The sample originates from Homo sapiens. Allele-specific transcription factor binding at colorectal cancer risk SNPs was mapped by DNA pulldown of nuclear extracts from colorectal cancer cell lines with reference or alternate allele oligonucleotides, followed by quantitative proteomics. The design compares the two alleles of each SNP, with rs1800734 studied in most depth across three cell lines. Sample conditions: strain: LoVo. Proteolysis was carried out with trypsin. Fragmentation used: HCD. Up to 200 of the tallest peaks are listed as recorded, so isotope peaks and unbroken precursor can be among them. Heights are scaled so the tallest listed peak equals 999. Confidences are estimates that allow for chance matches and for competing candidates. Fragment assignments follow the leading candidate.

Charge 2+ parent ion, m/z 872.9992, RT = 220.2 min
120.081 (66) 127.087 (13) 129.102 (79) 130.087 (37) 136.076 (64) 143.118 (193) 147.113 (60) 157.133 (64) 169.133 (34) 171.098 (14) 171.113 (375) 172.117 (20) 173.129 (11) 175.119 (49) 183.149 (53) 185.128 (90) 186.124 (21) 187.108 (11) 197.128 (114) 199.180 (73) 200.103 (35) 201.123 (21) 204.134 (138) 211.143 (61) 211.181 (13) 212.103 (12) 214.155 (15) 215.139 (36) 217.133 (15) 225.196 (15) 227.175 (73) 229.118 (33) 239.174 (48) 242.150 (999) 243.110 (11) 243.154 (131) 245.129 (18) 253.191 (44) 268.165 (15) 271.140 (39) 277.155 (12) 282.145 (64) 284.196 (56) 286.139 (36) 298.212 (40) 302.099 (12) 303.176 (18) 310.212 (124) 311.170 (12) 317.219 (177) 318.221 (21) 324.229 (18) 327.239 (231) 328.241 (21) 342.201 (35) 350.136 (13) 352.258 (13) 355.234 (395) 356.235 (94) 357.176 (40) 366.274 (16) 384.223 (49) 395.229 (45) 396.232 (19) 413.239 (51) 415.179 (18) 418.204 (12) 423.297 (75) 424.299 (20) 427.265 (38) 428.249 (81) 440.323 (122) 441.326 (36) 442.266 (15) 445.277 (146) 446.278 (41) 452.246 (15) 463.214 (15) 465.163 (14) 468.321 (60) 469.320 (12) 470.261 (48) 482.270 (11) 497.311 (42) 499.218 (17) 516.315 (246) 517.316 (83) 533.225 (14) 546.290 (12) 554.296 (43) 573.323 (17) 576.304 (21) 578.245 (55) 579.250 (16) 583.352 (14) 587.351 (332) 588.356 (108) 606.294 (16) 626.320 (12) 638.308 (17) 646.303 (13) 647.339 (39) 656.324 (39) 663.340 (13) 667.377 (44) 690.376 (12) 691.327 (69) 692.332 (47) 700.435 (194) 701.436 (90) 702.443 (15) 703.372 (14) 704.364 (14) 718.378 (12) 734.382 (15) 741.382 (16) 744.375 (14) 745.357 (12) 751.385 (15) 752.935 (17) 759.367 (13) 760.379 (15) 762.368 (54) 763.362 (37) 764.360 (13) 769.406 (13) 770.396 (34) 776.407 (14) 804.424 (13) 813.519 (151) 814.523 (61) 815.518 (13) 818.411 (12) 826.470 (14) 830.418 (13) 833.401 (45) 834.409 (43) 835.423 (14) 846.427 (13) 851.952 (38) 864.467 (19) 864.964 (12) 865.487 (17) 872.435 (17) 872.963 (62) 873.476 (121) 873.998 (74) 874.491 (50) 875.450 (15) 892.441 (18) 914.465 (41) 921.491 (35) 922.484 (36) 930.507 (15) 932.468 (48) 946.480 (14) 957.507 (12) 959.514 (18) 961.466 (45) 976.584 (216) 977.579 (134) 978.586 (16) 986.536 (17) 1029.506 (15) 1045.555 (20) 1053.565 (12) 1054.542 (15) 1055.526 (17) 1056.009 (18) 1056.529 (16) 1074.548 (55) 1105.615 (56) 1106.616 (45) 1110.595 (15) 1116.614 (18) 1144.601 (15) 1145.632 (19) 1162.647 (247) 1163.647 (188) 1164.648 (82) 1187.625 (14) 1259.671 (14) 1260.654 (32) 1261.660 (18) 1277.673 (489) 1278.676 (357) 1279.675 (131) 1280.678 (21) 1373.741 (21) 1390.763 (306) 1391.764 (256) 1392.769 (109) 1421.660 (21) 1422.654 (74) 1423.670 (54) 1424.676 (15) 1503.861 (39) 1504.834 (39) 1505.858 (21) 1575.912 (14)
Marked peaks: 147.113 = y1, 204.134 = y2, 317.219 = y3, 445.277 = y4, 516.315 = y5, 587.351 = y6, 700.435 = y7, 813.519 = y8, 976.584 = y9, 1105.615 = y10, 1162.647 = y11, 1277.673 = y12, 1390.763 = y13, 171.113 = b2, 242.150 = b3, 355.234 = b4, 468.321 = b5, 769.406 = b8, 932.468 = b9, 1045.555 = b10, 129.102 = y1-H2O, 130.087 = y1-NH3, 186.124 = y2-H2O, 187.108 = y2-NH3, 427.265 = y4-H2O, 428.249 = y4-NH3, 1259.671 = y12-H2O, 1260.654 = y12-NH3, 1373.741 = y13-NH3, 914.465 = b9-H2O, 143.118 = a2, 214.155 = a3, 327.239 = a4, 440.323 = a5, 157.133 = internal LA-CO, 185.128 = internal LA, 199.180 = internal LL-CO, 200.103 = internal AQ, 201.123 = internal LN(+0.98)-CO, 227.175 = internal LL, 229.118 = internal LN(+0.98), 271.140 = internal AAQ, 277.155 = internal YL, 286.139 = internal LN(+0.98)G, 298.212 = internal LAL, 302.099 = internal N(+0.98)GE, 342.201 = internal LLN(+0.98), 350.136 = internal GEY, 384.223 = internal LAAQ, 413.239 = internal ALLN(+0.98), 415.179 = internal LN(+0.98)GE, 465.163 = internal N(+0.98)GEY, 136.076 = immonium Y, 172.117 = b2+i, 243.154 = b3+i, 318.221 = y3+i, 328.241 = a4+i, 356.235 = b4+i, 441.326 = a5+i, 446.278 = y4+i, 469.320 = b5+i, 517.316 = y5+i, 588.356 = y6+i, 701.436 = y7+i, 702.443 = y7+2i, 814.523 = y8+i, 977.579 = y9+i, 978.586 = y9+2i, 1106.616 = y10+i, 1163.647 = y11+i, 1164.648 = y11+2i, 1261.660 = y12-NH3+i, 1278.676 = y12+i, 1279.675 = y12+2i, 1280.678 = y12+3i, 1391.764 = y13+i, 1392.769 = y13+2i
Top hit: GLALLN(+0.98)GEYLLAAQLGK [0.99]
Modified residues: deamidation on N6 | Formula: C80H133N19O24 | Calculated monoisotopic mass: 1743.9771 Da | Matched intensity: 71% | Cleavages seen: 15 of 16 | Neutral mass: 1743.984 Da | Order taken from the database: G1-L2